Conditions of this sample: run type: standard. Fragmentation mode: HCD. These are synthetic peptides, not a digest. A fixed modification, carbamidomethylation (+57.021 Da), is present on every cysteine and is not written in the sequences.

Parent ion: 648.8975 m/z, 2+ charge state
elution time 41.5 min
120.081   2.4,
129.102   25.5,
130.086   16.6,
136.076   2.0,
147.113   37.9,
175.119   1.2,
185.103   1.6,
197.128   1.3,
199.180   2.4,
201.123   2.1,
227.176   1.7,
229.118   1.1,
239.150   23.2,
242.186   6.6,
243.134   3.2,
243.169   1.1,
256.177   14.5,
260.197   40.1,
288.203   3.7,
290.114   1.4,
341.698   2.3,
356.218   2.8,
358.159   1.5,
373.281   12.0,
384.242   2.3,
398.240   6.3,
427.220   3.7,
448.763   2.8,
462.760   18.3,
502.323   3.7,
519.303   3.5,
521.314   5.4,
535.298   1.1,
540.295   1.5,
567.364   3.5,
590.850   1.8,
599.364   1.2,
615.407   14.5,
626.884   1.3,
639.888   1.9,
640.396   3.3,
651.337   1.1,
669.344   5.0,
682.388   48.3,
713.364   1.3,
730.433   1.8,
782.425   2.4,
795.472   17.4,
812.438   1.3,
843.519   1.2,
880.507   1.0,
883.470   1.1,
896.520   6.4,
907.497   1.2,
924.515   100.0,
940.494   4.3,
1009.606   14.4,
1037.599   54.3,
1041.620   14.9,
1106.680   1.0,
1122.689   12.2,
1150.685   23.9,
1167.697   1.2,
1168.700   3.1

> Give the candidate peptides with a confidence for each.
VRPTIDIEILK (confidence 99%)

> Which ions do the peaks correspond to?
y(1)-H2O: 129.10
y(1)-NH3: 130.09
y(1): 147.11
int IL-CO: 199.18
int ID-CO: 201.12
int IL: 227.18
int ID: 229.12
b(2)-NH3: 239.15
y(2)-H2O: 242.19
int IE: 243.13
y(2)-NH3: 243.17
b(2): 256.18
y(2): 260.20
b(6)²⁺: 341.70
int IEI: 356.22
int DIE: 358.16
y(3): 373.28
b(7)²⁺: 398.24
int PTID: 427.22
b(8)²⁺: 462.76
y(4): 502.32
b(9)²⁺: 519.30
y(9)²⁺: 521.31
b(5): 567.36
y(10)-NH3²⁺: 590.85
y(10)²⁺: 599.36
y(5): 615.41
prec-H2O²⁺: 639.89
int PTIDIE: 669.34
b(6): 682.39
y(6): 730.43
b(7): 795.47
y(7): 843.52
a(8): 896.52
b(8)-NH3: 907.50
b(8): 924.52
a(9): 1009.61
b(9): 1037.60
y(9): 1041.62
a(10): 1122.69
b(10): 1150.69

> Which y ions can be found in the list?
y1, y2, y3, y4, y5, y6, y7, y9 and y10.

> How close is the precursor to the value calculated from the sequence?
-0.6 ppm, based on a calculated m/z of 648.8979.